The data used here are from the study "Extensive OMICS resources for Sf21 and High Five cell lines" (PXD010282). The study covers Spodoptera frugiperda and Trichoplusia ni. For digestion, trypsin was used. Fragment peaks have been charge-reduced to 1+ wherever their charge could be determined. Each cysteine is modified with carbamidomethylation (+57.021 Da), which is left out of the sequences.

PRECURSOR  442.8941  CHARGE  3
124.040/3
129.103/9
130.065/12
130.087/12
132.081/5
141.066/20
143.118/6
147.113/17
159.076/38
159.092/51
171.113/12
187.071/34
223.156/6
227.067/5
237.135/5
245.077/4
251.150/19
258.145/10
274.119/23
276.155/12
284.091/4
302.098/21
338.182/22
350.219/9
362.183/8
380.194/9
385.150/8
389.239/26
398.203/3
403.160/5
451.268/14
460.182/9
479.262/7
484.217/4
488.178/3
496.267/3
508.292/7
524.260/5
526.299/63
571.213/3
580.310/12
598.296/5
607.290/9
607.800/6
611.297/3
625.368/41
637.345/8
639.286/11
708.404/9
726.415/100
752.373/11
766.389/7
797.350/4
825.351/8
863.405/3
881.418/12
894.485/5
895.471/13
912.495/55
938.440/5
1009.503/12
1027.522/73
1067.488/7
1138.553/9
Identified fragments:
129.10	y1-H2O+
130.09	y1-NH3+
143.12	a2+
147.11	y1+
159.08	internal-GE-CO
159.09	immonium W
171.11	b2+
187.07	internal-GE
223.16	internal-HL-CO
227.07	internal-ED-H2O
237.14	internal-VH
245.08	internal-ED
251.15	internal-HL
258.15	y2-H2O+
276.16	y2+
302.10	internal-GED
338.18	internal-TVH
350.22	internal-VHL
362.18	internal-HLE-H2O
380.19	internal-HLE
385.15	internal-DWT-H2O
389.24	y3+
403.16	internal-DWT
451.27	internal-TVHL
479.26	internal-VHLE
488.18	internal-GEDW
508.29	y4-H2O+
524.26	internal-WTVH
526.30	y4+
598.30	y10-H2O++
625.37	y5+
708.40	y6-H2O+
726.42	y6+
894.49	y7-H2O+
895.47	y7-NH3+
912.50	y7+
938.44	b8+
1009.50	y8-H2O+
1027.52	y8+
1138.55	y9-H2O+
Putative peptide: IGEDWTVHLEK, probability 0.99
Modifications: none | Chemical formula: C60H91N15O19 | Matched intensity: 80% | Bonds covered: 9 of 10 | Measured neutral mass: 1325.660 Da